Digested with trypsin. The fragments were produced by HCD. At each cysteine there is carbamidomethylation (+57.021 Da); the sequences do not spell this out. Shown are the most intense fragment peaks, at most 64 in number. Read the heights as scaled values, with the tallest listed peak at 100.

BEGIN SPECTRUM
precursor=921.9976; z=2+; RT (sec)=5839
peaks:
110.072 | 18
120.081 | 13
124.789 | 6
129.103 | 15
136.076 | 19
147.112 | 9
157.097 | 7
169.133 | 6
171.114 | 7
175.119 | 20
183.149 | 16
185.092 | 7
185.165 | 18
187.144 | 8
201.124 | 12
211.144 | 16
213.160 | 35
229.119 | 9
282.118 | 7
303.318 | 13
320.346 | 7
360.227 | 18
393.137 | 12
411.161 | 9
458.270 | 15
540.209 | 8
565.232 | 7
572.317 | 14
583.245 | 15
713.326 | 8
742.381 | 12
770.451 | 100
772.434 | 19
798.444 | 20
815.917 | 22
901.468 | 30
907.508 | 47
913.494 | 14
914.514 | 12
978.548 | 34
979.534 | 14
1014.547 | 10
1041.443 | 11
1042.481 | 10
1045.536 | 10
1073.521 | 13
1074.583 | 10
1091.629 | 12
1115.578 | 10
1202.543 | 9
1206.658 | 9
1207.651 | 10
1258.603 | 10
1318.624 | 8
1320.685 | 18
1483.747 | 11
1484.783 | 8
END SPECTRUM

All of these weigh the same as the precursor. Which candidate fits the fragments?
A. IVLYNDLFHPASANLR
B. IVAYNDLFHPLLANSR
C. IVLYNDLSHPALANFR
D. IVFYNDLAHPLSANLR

Best fit: D

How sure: very strong
Peak annotations:
| m/z | ion |
|---|---|
| 110.072 | imm H |
| 120.081 | imm F |
| 136.076 | imm Y |
| 175.119 | y1 |
| 183.149 | int PL-CO |
| 185.165 | a2 |
| 201.124 | int LS |
| 211.144 | int PL |
| 213.160 | b2 |
| 229.119 | int DL |
| 360.227 | b3 |
| 393.137 | int YND |
| 540.209 | int FYND |
| 742.381 | y13 2+ |
| 770.451 | y7 |
| 815.917 | y14 2+ |
| 907.508 | y8 |
| 913.494 | parent-NH3 2+ |
| 978.548 | y9 |
| 1073.521 | b9 |
| 1091.629 | y10 |
| 1206.658 | y11 |
| 1207.651 | y11 isotope |
| 1320.685 | y12 |
| 1483.747 | y13 |